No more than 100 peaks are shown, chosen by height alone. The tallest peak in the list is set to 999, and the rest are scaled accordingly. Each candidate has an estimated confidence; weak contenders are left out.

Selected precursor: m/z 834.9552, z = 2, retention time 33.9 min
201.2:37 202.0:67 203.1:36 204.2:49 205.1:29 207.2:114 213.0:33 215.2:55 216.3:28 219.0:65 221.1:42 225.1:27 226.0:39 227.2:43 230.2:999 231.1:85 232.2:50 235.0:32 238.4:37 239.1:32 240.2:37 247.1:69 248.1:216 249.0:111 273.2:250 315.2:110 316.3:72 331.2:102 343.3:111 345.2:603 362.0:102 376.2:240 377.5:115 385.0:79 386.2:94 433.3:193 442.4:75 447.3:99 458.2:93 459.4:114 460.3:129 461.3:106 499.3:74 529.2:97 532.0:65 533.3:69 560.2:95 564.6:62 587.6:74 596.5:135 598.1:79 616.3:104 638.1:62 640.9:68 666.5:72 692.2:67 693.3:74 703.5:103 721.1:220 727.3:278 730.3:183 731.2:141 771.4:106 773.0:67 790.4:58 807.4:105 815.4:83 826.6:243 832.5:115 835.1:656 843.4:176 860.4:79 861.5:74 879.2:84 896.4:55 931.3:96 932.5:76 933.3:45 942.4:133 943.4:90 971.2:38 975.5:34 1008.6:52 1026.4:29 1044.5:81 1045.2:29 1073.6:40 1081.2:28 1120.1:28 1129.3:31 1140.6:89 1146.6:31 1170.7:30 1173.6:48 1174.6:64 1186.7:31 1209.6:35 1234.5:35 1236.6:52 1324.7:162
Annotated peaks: 345.2 [b1], 376.2 [y1], 433.3 [y2], 442.4 [b2], 529.2 [b3], 616.3 [b4], 727.3 [y4], 730.3 [b5], 815.4 [a6], 843.4 [b6], 942.4 [b7], 943.4 [b7 isotope], 1073.6 [b8], 1140.6 [y8], 1209.6 [y9-18], 1236.6 [b9], 1324.7 [y10]
First choice: (+229.16)-DPSSNIVMYGK(+229.16) - firm, 99%
Precursor mass error: +0.0 ppm
Intensity explained: 25%
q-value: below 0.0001
Protein: EP1 (Lypd8l, Q6YI28)
Position in protein: 160-170

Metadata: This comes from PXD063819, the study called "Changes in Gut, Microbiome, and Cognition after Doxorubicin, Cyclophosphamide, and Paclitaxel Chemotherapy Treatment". The material is from Mus musculus. Proteins were proteolysed with trypsin. What were the spectra measured on? Orbitrap Eclipse. Low-resolution MS/MS; allow 0.5 m/z on fragment masses.